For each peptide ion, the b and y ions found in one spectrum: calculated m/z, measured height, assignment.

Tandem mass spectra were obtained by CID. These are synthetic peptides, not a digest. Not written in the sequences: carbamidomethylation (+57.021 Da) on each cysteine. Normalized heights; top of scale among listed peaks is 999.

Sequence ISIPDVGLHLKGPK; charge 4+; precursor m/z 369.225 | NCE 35
201.123	30	b2
283.848	40	y8+++
314.207	20	b3
316.871	200	y9+++
340.216	20	y6++
387.564	90	y11+++
396.758	70	y7++
411.260	20	b4
425.269	999	y8++
454.270	30	y13+++
474.803	90	y9++
526.287	230	b5
532.317	20	y10++
580.843	100	y11++

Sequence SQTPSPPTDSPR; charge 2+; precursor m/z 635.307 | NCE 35
216.098	180	b2
272.172	30	y2
317.146	230	b3
359.204	110	y3
385.196	70	y7++
477.238	260	y9++
501.230	60	b5
527.762	470	y10++
575.278	10	y5
672.331	10	y6
769.384	250	y7
856.416	50	y8
911.411	80	b9
953.469	999	y9
998.443	20	b10
1054.516	220	y10

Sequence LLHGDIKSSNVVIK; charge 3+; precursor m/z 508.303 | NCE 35
227.175	20	b2
260.197	20	y2
359.265	10	y3
364.234	40	b3
373.724	10	y7++
389.235	30	b7++
421.256	20	b4
432.751	370	b8++
437.771	40	y8++
458.334	20	y4
476.267	30	b9++
494.314	999	y9++
536.283	230	b5
572.377	20	y5
580.338	80	y11++
582.822	40	b11++
632.356	30	b12++
648.867	220	y12++
649.367	170	b6
659.409	30	y6
688.898	40	b13++
705.409	40	y13++
746.441	110	y7

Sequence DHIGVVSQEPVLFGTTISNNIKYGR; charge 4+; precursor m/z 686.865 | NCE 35
253.093	10	b2
311.171	10	b6++
354.687	10	b7++
355.533	20	y9+++
366.177	20	b3
395.204	30	y3
418.717	10	b8++
423.199	20	b4
432.738	40	y7++
441.905	10	y12+++
476.254	60	y8++
483.238	250	b9++
490.928	60	y13+++
522.267	100	b5
523.299	60	y4
528.623	40	y14+++
531.764	80	b10++
532.796	130	y9++
561.646	20	y15+++
581.299	110	b11++
583.320	110	y10++
593.997	849	y16+++
621.336	200	b6
633.844	110	y11++
636.383	40	y5
637.841	220	b12++
662.354	589	y12++
679.697	10	y18+++
708.367	70	b7
711.375	180	b13++
735.889	500	y13++
739.886	50	b14++
741.730	30	y20+++
750.426	90	y6
774.753	30	y21+++
784.085	110	b22+++
790.409	50	b15++
792.431	250	y14++
793.760	80	y22+++
831.455	40	y23+++
836.426	80	b8
838.439	30	b23+++
840.933	50	b16++
841.965	90	y15++
857.446	30	b24+++
864.469	10	y7
877.141	20	y24+++
890.491	999	y16++
897.475	40	b17++
940.991	30	b18++
951.501	20	y8
955.013	150	y17++
965.469	220	b9
1019.042	40	y18++
1062.521	20	b10
1064.585	20	y9
1161.590	20	b11
1274.674	10	b12

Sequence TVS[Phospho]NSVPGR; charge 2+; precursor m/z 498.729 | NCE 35
175.119	40	y1
201.123	80	b2
232.140	20	y2
329.193	999	y3
368.122	30	b3
398.671	10	y7++
428.262	100	y4
448.205	10	y8++
482.165	50	b4
515.294	40	y5
569.197	30	b5
629.337	30	y6
668.265	90	b6
796.335	260	y7

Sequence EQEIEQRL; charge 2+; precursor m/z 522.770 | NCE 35
258.108	30	b2
288.203	200	y2
387.151	20	b3
394.219	30	y6++
416.262	330	y3
457.222	100	b7++
500.235	40	b4
545.304	999	y4
658.388	180	y5
787.431	150	y6